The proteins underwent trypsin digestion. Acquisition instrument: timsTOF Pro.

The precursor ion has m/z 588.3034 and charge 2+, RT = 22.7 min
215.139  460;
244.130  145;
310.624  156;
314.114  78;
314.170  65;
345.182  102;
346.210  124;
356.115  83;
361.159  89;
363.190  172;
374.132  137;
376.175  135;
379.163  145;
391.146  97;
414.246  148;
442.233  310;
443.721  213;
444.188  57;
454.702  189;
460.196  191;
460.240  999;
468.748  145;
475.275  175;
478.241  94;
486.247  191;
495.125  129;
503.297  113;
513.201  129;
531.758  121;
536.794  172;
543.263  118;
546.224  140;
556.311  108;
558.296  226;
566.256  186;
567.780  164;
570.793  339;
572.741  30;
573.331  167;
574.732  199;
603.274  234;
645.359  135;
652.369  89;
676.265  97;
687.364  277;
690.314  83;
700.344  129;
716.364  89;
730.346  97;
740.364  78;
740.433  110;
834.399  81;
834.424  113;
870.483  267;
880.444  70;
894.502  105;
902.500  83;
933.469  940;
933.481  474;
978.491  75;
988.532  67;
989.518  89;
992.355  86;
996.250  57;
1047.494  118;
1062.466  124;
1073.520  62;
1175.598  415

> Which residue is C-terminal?
K (lysine).

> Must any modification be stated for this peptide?
Yes: oxidation on M4.

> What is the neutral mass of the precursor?
First m/z − 1.00728, then × 2: 1174.592 Da.

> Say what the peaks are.
- y3+, 363.190
- y4+, 460.240
- y5+, 573.331
- y6+, 687.364
- y7+, 834.399
- y8+, 933.469
- y9++, 531.758
- b5+, 603.274
- b6+, 716.364
- y2-H2O+, 244.130
- y3-H2O+, 345.182
- y4-H2O+, 442.233
- b6-CH4SO+, 652.369
- a2+, 215.139
- prec+, 1175.598

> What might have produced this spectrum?
* IEVM[Oxidation]NIPTDK - 99%

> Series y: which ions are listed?
y3, y4, y5, y6, y7, y8 and y9.

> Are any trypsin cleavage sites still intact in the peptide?
No site was missed.